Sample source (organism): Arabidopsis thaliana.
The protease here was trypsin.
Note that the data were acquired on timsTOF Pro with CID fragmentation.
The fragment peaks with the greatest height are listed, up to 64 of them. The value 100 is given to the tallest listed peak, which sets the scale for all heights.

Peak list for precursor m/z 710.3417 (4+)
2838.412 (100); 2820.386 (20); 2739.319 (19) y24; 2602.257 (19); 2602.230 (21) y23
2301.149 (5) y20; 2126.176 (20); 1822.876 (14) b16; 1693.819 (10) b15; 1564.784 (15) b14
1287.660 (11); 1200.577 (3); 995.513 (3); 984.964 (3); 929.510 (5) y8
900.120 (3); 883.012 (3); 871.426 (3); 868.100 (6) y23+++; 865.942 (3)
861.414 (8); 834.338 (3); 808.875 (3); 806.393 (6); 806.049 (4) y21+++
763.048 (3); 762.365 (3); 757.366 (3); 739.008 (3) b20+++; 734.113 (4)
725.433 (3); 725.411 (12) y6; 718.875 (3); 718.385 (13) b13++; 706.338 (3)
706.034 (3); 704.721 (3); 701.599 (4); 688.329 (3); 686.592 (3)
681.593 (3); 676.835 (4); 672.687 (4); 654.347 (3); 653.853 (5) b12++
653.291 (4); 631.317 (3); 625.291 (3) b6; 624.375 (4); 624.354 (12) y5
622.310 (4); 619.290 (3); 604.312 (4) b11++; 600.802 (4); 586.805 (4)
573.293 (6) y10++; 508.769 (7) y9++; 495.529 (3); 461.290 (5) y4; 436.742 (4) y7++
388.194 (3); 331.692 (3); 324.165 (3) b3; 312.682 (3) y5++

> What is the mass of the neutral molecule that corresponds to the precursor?
It is 2837.338 Da, since (m/z − 1.00728) × 4 gives that value.

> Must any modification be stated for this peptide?
The answer is no.

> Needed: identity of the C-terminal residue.
Arginine, i.e. R.

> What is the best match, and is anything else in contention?
VHSVDSERPISVEEEESGFTYASKR
Reliability: 99%
Not ruled out: n/a

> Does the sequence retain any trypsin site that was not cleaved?
After K24; 1 in total.